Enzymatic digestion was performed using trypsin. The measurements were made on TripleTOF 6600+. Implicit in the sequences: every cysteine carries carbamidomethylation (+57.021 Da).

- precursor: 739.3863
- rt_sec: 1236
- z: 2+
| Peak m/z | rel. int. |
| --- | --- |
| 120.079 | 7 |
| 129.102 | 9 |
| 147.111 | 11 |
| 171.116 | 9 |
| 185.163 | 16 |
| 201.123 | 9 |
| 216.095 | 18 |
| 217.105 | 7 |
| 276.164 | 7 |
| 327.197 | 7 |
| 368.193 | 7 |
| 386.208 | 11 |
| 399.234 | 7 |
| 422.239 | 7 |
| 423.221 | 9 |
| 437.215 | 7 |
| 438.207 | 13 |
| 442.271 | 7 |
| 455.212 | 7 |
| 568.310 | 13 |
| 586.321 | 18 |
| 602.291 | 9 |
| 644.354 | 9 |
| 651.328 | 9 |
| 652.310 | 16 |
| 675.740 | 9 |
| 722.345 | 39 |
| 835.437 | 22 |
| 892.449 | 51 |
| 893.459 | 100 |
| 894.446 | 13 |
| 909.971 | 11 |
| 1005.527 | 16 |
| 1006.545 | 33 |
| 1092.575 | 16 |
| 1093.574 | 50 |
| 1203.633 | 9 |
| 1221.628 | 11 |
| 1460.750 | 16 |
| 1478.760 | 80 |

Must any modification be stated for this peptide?
No, nothing to report.

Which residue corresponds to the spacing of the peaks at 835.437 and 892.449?
The spacing of 57.012 matches glycine (G), whose residue mass is 57.021.

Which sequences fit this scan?
  LGSQSLGLANNFEK	99%

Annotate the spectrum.
Imm-F 120.08, y1-H2O 129.10, y1 147.11, b2 171.12, b4-H2O 368.19, b4 386.21, y3 423.22, b6-H2O 568.31, b6 586.32, y6 722.35, y7 835.44, y8 892.45, y9 1005.53, y10 1092.58

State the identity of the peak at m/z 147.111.
The signal at m/z 147.111 is annotated y1: the last residue (K), charge 1+.